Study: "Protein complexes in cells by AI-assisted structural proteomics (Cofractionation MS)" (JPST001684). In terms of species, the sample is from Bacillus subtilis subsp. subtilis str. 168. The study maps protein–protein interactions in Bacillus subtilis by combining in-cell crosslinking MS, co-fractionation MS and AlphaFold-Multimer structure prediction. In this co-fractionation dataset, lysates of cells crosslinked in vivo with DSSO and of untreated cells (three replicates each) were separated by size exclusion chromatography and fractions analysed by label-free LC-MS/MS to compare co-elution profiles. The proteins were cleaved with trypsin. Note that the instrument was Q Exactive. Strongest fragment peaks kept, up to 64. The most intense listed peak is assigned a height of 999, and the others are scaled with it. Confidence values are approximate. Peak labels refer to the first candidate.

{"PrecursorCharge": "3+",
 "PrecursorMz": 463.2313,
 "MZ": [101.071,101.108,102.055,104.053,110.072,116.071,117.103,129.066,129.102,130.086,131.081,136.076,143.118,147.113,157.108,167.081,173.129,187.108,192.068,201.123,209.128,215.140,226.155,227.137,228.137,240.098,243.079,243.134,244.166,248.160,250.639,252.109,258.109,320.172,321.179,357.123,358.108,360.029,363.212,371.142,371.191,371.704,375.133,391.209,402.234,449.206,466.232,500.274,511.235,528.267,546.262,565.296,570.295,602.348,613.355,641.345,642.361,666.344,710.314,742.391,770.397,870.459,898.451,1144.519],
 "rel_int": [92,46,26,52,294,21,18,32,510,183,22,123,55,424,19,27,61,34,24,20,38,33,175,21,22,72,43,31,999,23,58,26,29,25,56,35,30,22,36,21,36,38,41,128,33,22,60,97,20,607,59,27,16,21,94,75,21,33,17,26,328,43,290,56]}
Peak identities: 101.071 Q immonium, 101.108 K immonium, 102.055 E immonium, 104.053 M immonium, 110.072 H immonium, 129.102 y1-H2O+, 130.086 y1-NH3+, 136.076 Y immonium, 147.113 y1+, 215.140 int(LE-CO), 226.155 y2-H2O+, 227.137 y2-NH3+, 240.098 int(EQ-H2O), 243.134 int(LE), 244.166 y2+, 258.109 int(EQ), 320.172 b2+, 321.179 b5++, 363.212 a3+, 371.191 int(LEQ), 375.133 int(QMD), 391.209 b3+, 500.274 a4+, 528.267 b4+, 613.355 a5+, 641.345 b5+, 770.397 b6+, 870.459 a7+, 898.451 b7+, 1144.519 b9+
Interpretation: RYAHLEQMDPK (0.99)
Molecular formula: C60H94N18O18S
Calculated mass: 1386.6714 Da
Error: +0.5 ppm
Cleavages seen: 8 of 10
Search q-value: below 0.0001
From protein: Uncharacterized protein YpgR (ypgR, P54169)
Protein's organism: Bacillus subtilis
Neutral mass: 1386.672 Da